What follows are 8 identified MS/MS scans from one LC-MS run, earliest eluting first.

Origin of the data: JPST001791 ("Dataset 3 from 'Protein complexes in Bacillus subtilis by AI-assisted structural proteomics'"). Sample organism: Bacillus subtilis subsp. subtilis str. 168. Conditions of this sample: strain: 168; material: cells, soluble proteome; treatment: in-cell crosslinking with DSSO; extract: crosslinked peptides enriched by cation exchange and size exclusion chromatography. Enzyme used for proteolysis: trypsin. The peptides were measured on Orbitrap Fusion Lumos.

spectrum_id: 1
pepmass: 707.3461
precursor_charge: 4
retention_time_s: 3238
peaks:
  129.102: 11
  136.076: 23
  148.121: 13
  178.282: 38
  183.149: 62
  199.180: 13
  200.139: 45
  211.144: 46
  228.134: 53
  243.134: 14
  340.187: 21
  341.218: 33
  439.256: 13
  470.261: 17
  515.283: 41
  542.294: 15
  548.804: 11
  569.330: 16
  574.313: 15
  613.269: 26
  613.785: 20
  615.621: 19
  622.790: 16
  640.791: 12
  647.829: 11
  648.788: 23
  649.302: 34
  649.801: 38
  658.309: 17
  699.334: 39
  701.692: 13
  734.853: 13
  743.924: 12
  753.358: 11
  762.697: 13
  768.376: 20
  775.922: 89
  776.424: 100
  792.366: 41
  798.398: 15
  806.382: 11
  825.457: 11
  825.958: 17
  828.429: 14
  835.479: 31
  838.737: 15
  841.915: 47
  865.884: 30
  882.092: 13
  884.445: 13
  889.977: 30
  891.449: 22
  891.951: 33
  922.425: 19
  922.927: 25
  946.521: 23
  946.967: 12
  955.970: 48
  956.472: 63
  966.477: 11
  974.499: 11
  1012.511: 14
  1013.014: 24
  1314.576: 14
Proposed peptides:
1) VQTNVLNDVIM(+15.99)DAVAM(+15.99)NPTPTHNGSR	0.90
Modifications: oxidation on M11 and oxidation on M16 | Monoisotopic mass: 2825.3436 Da | Precursor mass error: +4.1 ppm | Matched intensity: 23% | Backbone bonds with an ion: 11 of 25 | Species: Bacillus subtilis | Measured neutral mass: 2825.355 Da
Fragment assignments: y7 (768.376), y9 (966.477), y12++ (649.801), y13++ (699.334), y14++ (734.853), y15++ (792.366), y16++ (865.884), y17++ (922.425), b2 (228.134), b5 (542.294), b8 (884.445), y12-H2O++ (640.791), a2 (200.139), y17++ isotope (922.927)

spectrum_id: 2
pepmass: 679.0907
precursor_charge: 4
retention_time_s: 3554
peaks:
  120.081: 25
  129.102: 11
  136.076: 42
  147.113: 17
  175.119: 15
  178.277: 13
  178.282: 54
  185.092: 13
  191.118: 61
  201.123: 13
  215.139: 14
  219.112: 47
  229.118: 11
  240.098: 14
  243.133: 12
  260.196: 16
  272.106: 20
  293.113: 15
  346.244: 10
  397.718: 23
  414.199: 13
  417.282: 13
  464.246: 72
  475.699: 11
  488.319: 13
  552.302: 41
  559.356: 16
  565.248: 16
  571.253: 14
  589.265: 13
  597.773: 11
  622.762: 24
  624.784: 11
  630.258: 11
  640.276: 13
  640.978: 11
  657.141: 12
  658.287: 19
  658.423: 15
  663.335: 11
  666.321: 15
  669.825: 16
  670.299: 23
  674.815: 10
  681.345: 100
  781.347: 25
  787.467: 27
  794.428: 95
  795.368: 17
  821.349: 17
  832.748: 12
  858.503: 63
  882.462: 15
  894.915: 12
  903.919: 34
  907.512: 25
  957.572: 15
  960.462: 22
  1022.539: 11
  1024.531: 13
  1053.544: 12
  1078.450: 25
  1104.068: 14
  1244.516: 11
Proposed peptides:
1) AFMSATGTTLTHGLTNSDLLEYEIK	0.90
Modifications: none | Monoisotopic mass: 2712.3316 Da | Precursor mass error: +0.8 ppm | Matched intensity: 47% | Backbone bonds with an ion: 9 of 24 | Species: Bacillus subtilis | Measured neutral mass: 2712.334 Da
Fragment assignments: y1 (147.113), y2 (260.196), y4 (552.302), y5 (681.345), y6 (794.428), y6++ (397.718), y7 (907.512), y8 (1022.539), y18++ (1024.531), b2 (219.112), b18++ (903.919), b19++ (960.462), y1-H2O (129.102), y5-H2O (663.335), b18-H2O++ (894.915), a2 (191.118), internal DL-CO (201.123), internal TL (215.139), internal DL (229.118), internal LE (243.133), internal EY (293.113), immonium F (120.081), immonium Y (136.076)

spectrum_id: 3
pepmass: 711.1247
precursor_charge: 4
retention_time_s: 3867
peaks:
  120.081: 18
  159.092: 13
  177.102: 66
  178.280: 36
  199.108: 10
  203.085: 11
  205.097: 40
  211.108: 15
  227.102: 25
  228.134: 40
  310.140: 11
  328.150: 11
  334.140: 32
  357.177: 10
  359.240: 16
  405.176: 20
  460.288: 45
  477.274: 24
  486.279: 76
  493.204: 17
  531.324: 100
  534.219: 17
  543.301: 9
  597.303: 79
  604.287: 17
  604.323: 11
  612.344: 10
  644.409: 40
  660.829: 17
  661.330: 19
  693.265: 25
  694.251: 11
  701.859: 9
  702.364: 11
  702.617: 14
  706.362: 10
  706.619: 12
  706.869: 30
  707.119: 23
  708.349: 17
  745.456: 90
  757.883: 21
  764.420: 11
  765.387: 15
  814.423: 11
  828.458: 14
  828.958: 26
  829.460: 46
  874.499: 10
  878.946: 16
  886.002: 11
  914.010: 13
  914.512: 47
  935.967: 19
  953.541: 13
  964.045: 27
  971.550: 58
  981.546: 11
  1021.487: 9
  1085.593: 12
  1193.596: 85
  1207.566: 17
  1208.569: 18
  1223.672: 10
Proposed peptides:
1) GFEAEGAAAIVRNEVIENPETIATAIR	0.99
Modifications: none | Monoisotopic mass: 2840.4668 Da | Precursor mass error: +1.0 ppm | Matched intensity: 56% | Backbone bonds with an ion: 15 of 26 | Species: Bacillus subtilis | Measured neutral mass: 2840.470 Da
Fragment assignments: y3 (359.240), y4 (460.288), y5 (531.324), y6 (644.409), y7 (745.456), y8 (874.499), y9 (971.550), y9++ (486.279), y10 (1085.593), y10++ (543.301), b2 (205.097), b3 (334.140), b4 (405.176), b5 (534.219), b14++ (708.349), b15++ (757.883), b16++ (814.423), b17++ (878.946), b18++ (935.967), y9-H2O (953.541), y9-H2O++ (477.274), a2 (177.102), p-H2O++++ (706.619), p-NH3++++ (706.869), internal PE-CO (199.108), internal PE (227.102), internal PET-H2O (310.140), internal PET (328.150), internal IEN (357.177), immonium F (120.081), p-NH3++++ isotope (707.119)

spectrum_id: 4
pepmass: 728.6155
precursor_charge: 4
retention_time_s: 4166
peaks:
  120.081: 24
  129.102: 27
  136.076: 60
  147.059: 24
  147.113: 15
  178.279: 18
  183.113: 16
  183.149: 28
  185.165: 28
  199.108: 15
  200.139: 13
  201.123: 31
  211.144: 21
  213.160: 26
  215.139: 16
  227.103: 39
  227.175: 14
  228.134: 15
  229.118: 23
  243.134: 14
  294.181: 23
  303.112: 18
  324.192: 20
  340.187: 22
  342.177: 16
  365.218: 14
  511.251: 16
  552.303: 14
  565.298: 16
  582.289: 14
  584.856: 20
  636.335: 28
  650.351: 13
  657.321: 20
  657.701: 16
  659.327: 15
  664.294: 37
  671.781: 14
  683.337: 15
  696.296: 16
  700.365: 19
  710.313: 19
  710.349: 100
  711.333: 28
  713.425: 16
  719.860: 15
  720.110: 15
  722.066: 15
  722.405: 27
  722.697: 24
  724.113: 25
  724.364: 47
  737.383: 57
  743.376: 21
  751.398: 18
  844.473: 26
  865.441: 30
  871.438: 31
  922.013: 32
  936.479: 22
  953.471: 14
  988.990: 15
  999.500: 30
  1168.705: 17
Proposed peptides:
1) EVLC[+71.0371]QVPISTKEDIDYAAQTAAEAFK	0.90
Species: Bacillus subtilis | Measured neutral mass: 2910.433 Da
Fragment assignments: y1 (147.113), y2 (294.181), y3 (365.218), y3++ (183.113), y5 (565.298), y6 (636.335), y7 (737.383), y8 (865.441), y9 (936.479), b2 (229.118), b6 (743.376), b15++ (871.438), y1-H2O (129.102), b3-H2O (324.192), a2 (201.123), p-H2O++++ (724.113), p-NH3++++ (724.364), immonium F (120.081), immonium Y (136.076)

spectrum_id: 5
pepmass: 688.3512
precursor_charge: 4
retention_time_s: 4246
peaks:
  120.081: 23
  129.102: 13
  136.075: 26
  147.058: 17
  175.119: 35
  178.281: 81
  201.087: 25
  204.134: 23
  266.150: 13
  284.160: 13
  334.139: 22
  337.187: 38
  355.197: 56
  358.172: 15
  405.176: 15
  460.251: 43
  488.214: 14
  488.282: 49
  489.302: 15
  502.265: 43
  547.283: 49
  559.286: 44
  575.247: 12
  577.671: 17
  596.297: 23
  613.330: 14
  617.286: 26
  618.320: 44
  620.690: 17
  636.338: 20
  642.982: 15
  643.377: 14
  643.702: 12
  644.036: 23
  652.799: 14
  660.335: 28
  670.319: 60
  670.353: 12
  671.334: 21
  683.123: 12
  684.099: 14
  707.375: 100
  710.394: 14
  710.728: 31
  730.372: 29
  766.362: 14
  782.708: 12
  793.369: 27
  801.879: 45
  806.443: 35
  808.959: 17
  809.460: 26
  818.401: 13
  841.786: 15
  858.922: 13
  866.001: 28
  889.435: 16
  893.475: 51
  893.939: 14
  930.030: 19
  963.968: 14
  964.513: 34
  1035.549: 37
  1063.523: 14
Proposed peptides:
1) DKATSNIC[+71.0371]SNQALNALAASVAM[+15.9949]TALGK	0.90
Species: Bacillus subtilis | Measured neutral mass: 2749.376 Da
Fragment assignments: y2 (204.134), y5 (489.302), y6 (636.338), y7 (707.375), y8 (806.443), y9 (893.475), y10 (964.513), y11 (1035.549), b6 (617.286), b7 (730.372), b12++ (652.799), b14++ (766.362), b15++ (801.879), b17++ (893.939), y1-H2O (129.102), y7-CH4SO (643.377), b15-NH3++ (793.369), b19-H2O++ (963.968), p-NH3++++ (684.099)

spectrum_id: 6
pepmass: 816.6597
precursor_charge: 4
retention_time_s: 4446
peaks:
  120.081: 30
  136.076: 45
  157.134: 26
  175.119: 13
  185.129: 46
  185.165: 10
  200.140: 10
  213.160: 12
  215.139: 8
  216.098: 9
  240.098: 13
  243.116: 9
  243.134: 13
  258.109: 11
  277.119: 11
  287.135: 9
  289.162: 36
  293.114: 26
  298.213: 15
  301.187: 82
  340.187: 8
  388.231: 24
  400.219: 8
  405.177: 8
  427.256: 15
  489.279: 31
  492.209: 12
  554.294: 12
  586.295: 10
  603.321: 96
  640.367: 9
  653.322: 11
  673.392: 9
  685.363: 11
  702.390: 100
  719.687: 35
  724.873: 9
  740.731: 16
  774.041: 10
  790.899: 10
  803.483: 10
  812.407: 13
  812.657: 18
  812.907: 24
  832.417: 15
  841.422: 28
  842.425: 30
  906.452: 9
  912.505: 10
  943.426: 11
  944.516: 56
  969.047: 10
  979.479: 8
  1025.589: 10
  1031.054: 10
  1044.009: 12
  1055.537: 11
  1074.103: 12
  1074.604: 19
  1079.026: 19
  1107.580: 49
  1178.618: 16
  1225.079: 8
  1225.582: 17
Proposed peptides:
1) IALEFVGHPQC[+71.0371]TVNTFEQAYEIVNTVNR	0.90
Species: Bacillus subtilis | Measured neutral mass: 3262.610 Da
Fragment assignments: y1 (175.119), y2 (289.162), y3 (388.231), y4 (489.279), y5 (603.321), y6 (702.390), y8 (944.516), y9 (1107.580), y9++ (554.294), y10 (1178.618), y14++ (842.425), b2 (185.129), b3 (298.213), b4 (427.256), b6 (673.392), b14++ (790.899), b15++ (841.422), b17++ (979.479), b19++ (1079.026), b21++ (1225.079), y5-NH3 (586.295), y6-NH3 (685.363), b13-H2O++ (724.873), b15-H2O++ (832.417), b16-NH3++ (906.452), a2 (157.134), p-NH3++++ (812.407), internal IV-CO (185.165), internal IV (213.160), internal LE-CO (215.139), internal NT (216.098), internal EQ-H2O (240.098), internal LE (243.134), internal EQ (258.109), internal EF (277.119), internal YE (293.114), internal FEQ (405.177), internal NTFE (492.209), immonium F (120.081), immonium Y (136.076), p-NH3++++ isotope (812.657), p-NH3++++ 2nd isotope (812.907), b21++ isotope (1225.582)

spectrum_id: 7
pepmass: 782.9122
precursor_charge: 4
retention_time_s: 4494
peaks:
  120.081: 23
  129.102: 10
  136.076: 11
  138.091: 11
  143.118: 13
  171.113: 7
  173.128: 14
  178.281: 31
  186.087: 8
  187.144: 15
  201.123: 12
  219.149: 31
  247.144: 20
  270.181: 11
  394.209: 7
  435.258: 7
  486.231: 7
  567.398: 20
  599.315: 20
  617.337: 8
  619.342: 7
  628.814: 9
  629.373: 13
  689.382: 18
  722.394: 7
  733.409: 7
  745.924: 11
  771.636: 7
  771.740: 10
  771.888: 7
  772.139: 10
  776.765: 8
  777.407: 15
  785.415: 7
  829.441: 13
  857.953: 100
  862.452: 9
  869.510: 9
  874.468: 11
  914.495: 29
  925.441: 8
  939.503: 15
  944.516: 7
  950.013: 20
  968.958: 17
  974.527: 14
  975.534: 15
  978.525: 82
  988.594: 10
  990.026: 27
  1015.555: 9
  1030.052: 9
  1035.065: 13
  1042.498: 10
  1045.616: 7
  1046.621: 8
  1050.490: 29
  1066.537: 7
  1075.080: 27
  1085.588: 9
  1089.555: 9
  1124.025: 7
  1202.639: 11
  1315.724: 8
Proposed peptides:
1) GQTQALSVC[+71.0371]TLGALGDVQILDGLGVEESKR	0.90
Species: Bacillus subtilis | Measured neutral mass: 3127.620 Da
Fragment assignments: y9 (974.527), y10 (1089.555), y11 (1202.639), y12 (1315.724), y13++ (722.394), y15++ (829.441), y16++ (857.953), y17++ (914.495), y18++ (950.013), y19++ (978.525), y20++ (1035.065), y21++ (1085.588), b2 (186.087), b5 (486.231), b6 (599.315), b8 (785.415), b10-H2O (1042.498), internal LGV (270.181), y9 isotope (975.534)

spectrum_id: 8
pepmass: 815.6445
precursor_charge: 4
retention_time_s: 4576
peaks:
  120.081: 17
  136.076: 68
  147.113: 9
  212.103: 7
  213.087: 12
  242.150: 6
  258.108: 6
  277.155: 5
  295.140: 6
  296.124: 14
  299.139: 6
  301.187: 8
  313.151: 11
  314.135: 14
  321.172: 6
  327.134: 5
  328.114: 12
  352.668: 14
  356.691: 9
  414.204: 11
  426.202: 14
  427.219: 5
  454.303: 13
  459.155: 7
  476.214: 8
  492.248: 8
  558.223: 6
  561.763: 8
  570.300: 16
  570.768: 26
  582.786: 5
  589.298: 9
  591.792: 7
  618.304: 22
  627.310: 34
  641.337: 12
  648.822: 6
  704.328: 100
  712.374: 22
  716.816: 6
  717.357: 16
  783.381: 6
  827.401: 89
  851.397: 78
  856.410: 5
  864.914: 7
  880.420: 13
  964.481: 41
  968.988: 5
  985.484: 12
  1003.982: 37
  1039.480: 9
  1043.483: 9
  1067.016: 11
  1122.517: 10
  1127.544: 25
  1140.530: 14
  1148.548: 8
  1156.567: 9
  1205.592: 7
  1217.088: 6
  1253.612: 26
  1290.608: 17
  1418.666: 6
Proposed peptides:
1) ARDVQAADPDTLPNTYLQYYLFPDDMVK	0.99
Modifications: none | Monoisotopic mass: 3258.5543 Da | Precursor mass error: -1.7 ppm | Matched intensity: 91% | Backbone bonds with an ion: 17 of 27 | Species: Bacillus subtilis | Measured neutral mass: 3258.549 Da
Fragment assignments: y1 (147.113), y4 (492.248), y6 (704.328), y6++ (352.668), y7 (851.397), y7++ (426.202), y8 (964.481), y9 (1127.544), y10 (1290.608), y11 (1418.666), y16++ (1003.982), y20++ (1217.088), b5 (570.300), b6 (641.337), b6++ (321.172), b7 (712.374), b7++ (356.691), b8 (827.401), b8++ (414.204), b10 (1039.480), b11 (1140.530), b11++ (570.768), b12 (1253.612), b12++ (627.310), b15++ (783.381), b16++ (864.914), b18++ (985.484), b19++ (1067.016), b20++ (1148.548), b11-H2O (1122.517), b11-H2O++ (561.763), b12-H2O++ (618.304), internal PN (212.103), internal DP (213.087), internal LQ (242.150), internal AAD (258.108), internal YL (277.155), internal PNT-H2O (295.140), internal PDT-H2O (296.124), internal YY-CO (299.139), internal PNT (313.151), internal PDT (314.135), internal YY (327.134), internal DPD (328.114), internal PDTL (427.219), internal PDDM (459.155), internal PNTY (476.214), internal PDDMV (558.223), internal PNTYL (589.298), internal PNTYLQ (717.357), immonium F (120.081), immonium Y (136.076)